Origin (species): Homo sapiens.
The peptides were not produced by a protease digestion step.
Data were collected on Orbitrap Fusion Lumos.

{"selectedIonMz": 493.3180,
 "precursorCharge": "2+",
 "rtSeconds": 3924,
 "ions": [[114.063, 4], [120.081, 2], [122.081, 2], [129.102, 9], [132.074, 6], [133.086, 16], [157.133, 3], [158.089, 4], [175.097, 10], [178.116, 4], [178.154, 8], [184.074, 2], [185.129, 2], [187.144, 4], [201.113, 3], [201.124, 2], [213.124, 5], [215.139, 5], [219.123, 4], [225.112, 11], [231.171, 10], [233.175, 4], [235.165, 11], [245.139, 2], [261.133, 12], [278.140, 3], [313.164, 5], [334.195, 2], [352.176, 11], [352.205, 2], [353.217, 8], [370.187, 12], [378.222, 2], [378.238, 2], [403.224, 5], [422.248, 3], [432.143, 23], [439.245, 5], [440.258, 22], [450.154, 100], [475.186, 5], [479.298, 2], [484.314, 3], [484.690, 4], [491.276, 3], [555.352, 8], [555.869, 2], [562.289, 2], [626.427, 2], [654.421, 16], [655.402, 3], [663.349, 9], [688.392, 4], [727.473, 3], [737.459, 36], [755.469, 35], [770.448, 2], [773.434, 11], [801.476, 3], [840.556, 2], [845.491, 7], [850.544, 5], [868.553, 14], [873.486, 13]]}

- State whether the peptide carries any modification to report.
  Nope.

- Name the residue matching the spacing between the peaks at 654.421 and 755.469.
  Between the peaks lies a gap of 101.048, matching threonine (T), for which the residue mass is 101.048.

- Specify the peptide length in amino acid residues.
  9 residues in total.

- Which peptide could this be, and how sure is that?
  * KILEAVTLV [near certain]

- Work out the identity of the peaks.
  m/z 231.171: y2
m/z 378.238: b7 2+
m/z 484.314: b4
m/z 555.352: b5
m/z 626.427: a6
m/z 654.421: b6
m/z 727.473: a7
m/z 737.459: b7-H2O
m/z 755.469: b7
m/z 840.556: a8
m/z 850.544: b8-H2O
m/z 868.553: b8